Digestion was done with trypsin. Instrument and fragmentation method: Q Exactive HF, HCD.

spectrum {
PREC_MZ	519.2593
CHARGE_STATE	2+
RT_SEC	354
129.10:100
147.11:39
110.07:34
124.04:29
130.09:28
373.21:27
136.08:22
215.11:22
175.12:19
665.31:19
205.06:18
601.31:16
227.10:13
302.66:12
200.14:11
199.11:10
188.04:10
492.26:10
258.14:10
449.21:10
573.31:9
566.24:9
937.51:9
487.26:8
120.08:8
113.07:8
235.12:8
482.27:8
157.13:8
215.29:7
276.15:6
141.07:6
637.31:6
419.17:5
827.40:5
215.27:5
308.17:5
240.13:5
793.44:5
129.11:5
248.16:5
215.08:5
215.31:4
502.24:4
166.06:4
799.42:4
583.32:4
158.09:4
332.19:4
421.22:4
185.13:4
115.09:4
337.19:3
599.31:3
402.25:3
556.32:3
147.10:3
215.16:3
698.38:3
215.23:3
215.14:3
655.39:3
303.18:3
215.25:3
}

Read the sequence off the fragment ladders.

The 2+ precursor ion, m/z 519.2593, has neutral mass 1036.504 Da.

y ladder (C-terminus first), start = water + proton (19.018):
y1 147.11: +128.09 = K
y2 276.15: +129.04 = E
y3 373.21: +97.06 = P
Step from the last y ion to MH+: 664.30 = an unresolved gap

b ions, from the N-terminus, starting at a proton (1.007):
b(n) 419.17: +418.16 = an unresolved gap
b(n) 566.24: +147.07 = F
b(n) 665.31: +99.07 = V
Last b ion to whole peptide (MH+, less water): 354.19 = an unresolved gap

That gives <gap 418.16>FVPEK; these steps do not settle the rest.

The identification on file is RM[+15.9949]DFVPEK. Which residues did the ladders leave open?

Gap 418.16 -> RM[+15.9949]D (418.163)
Whole peptide: calculated 1036.501 Da, measured 1036.504.

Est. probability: 98%
Peaks accounted for: y1 (147.11); y2 (276.15); y3 (373.21); b3 (419.17); b4 (566.24); b5 (665.31); y1-H2O (129.10); y1-NH3 (130.09); y2-H2O (258.14); b4-CH4SO (502.24); b5-CH4SO (601.31); b7-CH4SO (827.40); a1 (129.11); a5 (637.31); precursor-CH4SO^2 (487.26); imm(F) (120.08)